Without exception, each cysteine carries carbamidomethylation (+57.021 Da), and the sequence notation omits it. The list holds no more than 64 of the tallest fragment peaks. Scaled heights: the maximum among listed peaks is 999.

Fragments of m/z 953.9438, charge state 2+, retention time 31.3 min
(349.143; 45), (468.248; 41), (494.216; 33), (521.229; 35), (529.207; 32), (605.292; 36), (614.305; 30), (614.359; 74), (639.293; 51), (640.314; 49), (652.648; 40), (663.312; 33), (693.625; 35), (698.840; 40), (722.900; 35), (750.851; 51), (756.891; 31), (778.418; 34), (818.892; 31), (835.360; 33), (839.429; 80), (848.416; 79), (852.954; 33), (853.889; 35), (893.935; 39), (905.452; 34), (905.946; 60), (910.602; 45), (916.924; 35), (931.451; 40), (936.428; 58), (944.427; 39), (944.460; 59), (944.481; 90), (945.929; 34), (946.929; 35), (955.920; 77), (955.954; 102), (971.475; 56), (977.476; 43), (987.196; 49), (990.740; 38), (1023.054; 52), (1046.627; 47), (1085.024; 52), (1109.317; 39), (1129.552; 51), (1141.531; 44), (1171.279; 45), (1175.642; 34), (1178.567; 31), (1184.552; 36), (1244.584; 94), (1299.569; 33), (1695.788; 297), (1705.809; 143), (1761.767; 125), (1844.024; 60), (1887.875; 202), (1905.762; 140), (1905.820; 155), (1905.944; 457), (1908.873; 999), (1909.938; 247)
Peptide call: SNFGSAVDGTGGDQPEGALK
Estimated confidence: probable
Modifications: none
Chemical formula: C79H123N23O32
Error: +1.4 ppm
Matched intensity: 11%
Bond coverage: 6 of 19
Protein: RagB/SusD family nutrient uptake outer membrane protein (D1632_07405, A0A3M7LB72)
Protein positions: 441-460
Precursor neutral mass: 1905.873 Da
Order not shown by the fragments: S1-N2, F3-V7, G11-Q14, P15-K20
Fragment ions:
* 614.359 = y6
* 663.312 = b7
* 698.840 = y15-H2O^2+
* 835.360 = b9
* 839.429 = y8-H2O
* 971.475 = y10
* 1129.552 = y12
* 1244.584 = y13
* 1705.809 = y18

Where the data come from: The specimen is from Chryseobacterium nematophagum. The protease here was trypsin. MS/MS acquired on timsTOF HT.